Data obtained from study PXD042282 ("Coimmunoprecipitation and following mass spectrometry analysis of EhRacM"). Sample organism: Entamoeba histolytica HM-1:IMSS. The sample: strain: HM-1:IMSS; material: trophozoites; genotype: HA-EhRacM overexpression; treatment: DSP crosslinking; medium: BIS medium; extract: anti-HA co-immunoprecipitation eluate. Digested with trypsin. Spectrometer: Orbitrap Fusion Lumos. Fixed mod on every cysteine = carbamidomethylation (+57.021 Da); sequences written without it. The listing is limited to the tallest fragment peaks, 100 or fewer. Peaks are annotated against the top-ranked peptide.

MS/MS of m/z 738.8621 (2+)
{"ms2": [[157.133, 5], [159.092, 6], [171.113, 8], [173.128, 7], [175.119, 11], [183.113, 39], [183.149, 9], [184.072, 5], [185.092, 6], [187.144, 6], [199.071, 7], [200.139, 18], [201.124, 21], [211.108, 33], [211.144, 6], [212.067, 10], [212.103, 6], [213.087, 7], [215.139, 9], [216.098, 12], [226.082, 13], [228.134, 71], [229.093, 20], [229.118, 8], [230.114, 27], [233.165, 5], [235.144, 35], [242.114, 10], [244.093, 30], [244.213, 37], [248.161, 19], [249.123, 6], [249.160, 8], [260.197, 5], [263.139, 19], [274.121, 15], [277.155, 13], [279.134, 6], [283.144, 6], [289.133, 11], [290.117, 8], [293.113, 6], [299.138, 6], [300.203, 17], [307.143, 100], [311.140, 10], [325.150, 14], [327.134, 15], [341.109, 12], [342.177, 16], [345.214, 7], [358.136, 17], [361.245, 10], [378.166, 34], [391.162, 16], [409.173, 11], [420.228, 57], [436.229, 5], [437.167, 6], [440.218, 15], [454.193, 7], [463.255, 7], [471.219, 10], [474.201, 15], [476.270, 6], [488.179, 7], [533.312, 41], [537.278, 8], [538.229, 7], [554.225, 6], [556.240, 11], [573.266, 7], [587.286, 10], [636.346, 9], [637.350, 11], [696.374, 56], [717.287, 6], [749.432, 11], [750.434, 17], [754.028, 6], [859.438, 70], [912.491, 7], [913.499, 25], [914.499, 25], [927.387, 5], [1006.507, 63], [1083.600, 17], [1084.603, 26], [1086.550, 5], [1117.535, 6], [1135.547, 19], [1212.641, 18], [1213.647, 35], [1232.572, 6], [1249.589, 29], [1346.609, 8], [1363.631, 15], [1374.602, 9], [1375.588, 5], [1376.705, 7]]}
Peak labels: 200.139 a2, 211.108 b2-NH3, 228.134 b2, 289.133 y2-H2O, 290.117 y2-NH3, 307.143 y2, 325.150 b3-NH3, 342.177 b3, 358.136 internal NNE, 391.162 internal NEF, 420.228 y3, 440.218 internal YYL, 454.193 b4-NH3, 471.219 b4, 474.201 internal FYY, 533.312 y4, 554.225 internal NEFY, 587.286 internal FYYL, 696.374 y5, 859.438 y6, 927.387 b7-NH3, 1006.507 y7, 1117.535 y8-H2O, 1135.547 y8, 1232.572 y9-NH3, 1249.589 y9, 1346.609 y10-NH3, 1363.631 y10
Peptide matches:
1. LNNEFYYLLCK: 99%
Modified residues: only the fixed ones | Molecular formula: C69H101N15O19S | Theoretical neutral mass: 1475.7119 Da | Precursor error: -1.5 ppm | Bonds covered: 9 of 10 | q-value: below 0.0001 | Observed mass: 1475.710 Da | Stretches of unproven order: C10-K11
Looks chimeric with: VYEGLYLVTFNR (2+), giving 175.119 y1, 263.139 b2, 436.229 y3, 537.278 y4, 636.346 y5, 749.432 y6, 912.491 y7